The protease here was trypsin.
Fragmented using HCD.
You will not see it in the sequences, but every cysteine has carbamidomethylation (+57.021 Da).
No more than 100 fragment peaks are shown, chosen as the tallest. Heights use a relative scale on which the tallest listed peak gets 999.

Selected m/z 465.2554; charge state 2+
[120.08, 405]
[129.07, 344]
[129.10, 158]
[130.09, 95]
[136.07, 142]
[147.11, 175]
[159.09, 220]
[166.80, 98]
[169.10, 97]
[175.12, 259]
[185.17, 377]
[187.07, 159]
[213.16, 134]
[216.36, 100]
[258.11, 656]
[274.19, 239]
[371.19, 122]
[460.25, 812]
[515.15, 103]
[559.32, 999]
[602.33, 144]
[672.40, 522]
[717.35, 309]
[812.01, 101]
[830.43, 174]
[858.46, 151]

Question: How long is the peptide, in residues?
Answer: Its length is 9 residues.

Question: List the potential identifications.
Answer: AGEIVGEVR
Probability: 99%

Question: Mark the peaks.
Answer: 175.12 (y1) | 274.19 (y2) | 460.25 (y4) | 559.32 (y5) | 672.40 (y6) | 858.46 (y8) | 129.07 (b2) | 258.11 (b3) | 371.19 (b4) | 185.17 (IV-CO internal) | 187.07 (GE internal) | 213.16 (IV internal)

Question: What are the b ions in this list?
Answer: b2, b3 and b4.

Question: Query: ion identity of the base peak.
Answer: m/z 559.32 is y5: the last 5 residues (VGEVR), charge 1+.

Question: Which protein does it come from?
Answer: Regulator of microtubule dynamics protein 3 (RMDN3, Q96TC7, Homo sapiens), residues 119 to 127; the same sequence is also encoded elsewhere (other genes: 1).

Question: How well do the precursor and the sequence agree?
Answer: The error is -1.7 ppm relative to the theoretical m/z of 465.2562.